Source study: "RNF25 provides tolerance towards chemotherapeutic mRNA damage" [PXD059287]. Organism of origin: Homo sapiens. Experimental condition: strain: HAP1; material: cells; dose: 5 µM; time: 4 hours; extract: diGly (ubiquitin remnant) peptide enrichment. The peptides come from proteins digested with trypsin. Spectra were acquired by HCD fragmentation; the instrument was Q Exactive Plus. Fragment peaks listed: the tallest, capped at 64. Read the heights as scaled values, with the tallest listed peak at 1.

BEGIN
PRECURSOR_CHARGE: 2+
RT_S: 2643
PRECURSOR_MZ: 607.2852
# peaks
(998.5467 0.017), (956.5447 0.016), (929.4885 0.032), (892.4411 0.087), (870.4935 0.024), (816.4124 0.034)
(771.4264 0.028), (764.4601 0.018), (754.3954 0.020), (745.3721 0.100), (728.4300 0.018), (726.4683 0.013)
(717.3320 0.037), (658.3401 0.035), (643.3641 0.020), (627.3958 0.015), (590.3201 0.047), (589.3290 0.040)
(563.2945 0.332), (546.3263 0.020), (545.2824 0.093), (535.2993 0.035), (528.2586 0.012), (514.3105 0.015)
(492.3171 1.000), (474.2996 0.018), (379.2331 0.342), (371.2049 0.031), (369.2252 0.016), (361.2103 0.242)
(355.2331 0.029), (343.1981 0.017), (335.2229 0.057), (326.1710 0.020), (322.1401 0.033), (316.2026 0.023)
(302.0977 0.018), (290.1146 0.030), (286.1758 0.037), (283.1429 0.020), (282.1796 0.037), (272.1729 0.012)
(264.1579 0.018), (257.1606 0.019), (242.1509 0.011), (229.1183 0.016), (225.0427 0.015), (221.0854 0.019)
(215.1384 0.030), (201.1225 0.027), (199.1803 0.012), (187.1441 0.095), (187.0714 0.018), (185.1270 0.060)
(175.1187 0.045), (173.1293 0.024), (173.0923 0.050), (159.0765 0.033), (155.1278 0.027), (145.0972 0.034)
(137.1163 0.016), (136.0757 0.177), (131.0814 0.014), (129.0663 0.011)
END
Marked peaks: 131.08 [a2] | 136.08 [Y immonium] | 159.08 [b2] | 185.13 [y1] | 242.15 [y2] | 322.14 [b3] | 355.23 [y3] | 528.26 [y9(2+)] | 658.34 [y6] | 745.37 [y7] | 892.44 [y8]
Peptide call: TGYFSSTDLGR[+10.0083]
Conf.: 75%
Alternative assignments: none
Observed mass: 1212.556 Da